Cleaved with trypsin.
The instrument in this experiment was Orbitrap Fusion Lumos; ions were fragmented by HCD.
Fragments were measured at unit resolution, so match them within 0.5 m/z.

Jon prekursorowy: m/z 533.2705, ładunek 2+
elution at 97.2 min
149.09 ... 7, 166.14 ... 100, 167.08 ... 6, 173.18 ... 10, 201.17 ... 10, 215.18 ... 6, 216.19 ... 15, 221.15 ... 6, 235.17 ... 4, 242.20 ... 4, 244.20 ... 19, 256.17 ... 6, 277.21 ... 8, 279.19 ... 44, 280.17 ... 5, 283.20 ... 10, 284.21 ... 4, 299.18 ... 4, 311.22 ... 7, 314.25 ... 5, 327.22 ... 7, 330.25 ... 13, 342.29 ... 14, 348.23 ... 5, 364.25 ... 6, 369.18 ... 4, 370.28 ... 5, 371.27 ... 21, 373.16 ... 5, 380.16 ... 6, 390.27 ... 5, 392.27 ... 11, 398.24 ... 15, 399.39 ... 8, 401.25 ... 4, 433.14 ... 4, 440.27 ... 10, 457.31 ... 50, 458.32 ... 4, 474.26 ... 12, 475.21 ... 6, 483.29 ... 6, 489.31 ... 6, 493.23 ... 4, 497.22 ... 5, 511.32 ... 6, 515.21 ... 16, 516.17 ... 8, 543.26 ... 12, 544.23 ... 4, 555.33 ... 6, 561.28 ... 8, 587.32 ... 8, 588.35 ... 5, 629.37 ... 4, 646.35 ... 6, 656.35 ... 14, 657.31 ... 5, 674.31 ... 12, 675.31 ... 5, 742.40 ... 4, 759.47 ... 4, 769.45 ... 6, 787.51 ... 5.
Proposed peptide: LSFYYLIM[+15.9949], probability 99%
Elemental formula: C53H76N8O13S | Calculated monoisotopic mass: 1064.5253 Da | Mass error: +1.1 ppm | Explained intensity: 42% | Cleavages seen: 6 of 7 | Neutral mass: 1064.526 Da | Specificity: one end was not made by the enzyme
Assignments:
y1+ +M[+15.9949]	166.14
y2+ +I	279.19
y3+ +L	392.27
y4+ +Y	555.33
b2+ +LS	201.17
b3+ +F	348.23
b4+ +Y	511.32
b5+ +Y	674.31
b6+ +L	787.51
b3-H2O+	330.25
b4-H2O+	493.23
b5-H2O+	656.35
b6-H2O+	769.45
a2+	173.18
a4+	483.29
a5+	646.35
a6+	759.47
b5-H2O+ M+1	657.31
b5+ M+1	675.31